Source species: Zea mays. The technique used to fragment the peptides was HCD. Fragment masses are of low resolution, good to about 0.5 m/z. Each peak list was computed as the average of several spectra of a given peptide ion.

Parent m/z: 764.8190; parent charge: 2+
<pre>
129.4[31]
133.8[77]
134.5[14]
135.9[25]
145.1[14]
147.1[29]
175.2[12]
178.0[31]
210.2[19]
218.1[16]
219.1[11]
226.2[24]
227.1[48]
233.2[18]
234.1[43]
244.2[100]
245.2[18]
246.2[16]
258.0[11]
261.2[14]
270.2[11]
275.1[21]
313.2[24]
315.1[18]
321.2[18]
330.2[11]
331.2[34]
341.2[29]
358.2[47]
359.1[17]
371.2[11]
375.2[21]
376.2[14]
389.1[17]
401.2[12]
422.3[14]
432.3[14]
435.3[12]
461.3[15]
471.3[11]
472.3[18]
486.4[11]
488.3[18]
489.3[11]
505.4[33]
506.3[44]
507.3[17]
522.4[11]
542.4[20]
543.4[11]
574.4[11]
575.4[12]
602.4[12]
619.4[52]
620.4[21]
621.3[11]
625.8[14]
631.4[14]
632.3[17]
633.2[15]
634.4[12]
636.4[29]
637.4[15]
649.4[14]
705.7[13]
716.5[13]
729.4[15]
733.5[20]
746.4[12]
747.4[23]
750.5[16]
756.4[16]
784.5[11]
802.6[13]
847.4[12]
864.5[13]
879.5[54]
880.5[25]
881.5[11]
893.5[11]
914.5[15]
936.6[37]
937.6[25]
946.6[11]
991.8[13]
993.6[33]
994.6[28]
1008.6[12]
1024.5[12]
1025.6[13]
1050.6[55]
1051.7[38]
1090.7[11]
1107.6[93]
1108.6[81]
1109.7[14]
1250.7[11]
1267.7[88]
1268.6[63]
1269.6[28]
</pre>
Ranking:
* TC(cam)C(cam)GGGGPYNFNPK: 99%
Molecular formula: C64H93N19O21S2; Calculated mass: 1527.6235 Da; Residues the ladder does not order: T1-C2
Marked peaks:
244.2,y2+
1107.6,y11+
1267.7,y12+
1108.6,y11+ isotope
1268.6,y12+ isotope
1050.6,y10+
879.5,y7+
619.4,y5+
358.2,y3+
234.1,a2+
1051.7,y10+ isotope
936.6,y8+
505.4,y4+
993.6,y9+
341.2,y3-NH3+
147.1,y1+
880.5,y7+ isotope
937.6,y8+ isotope
226.2,y2-H2O+
747.4,b8+
620.4,y5+ isotope
488.3,y4-NH3+
632.3,b7-H2O+
461.3,b4-H2O+
422.3,b3+
602.4,y5-NH3+
1024.5,b10+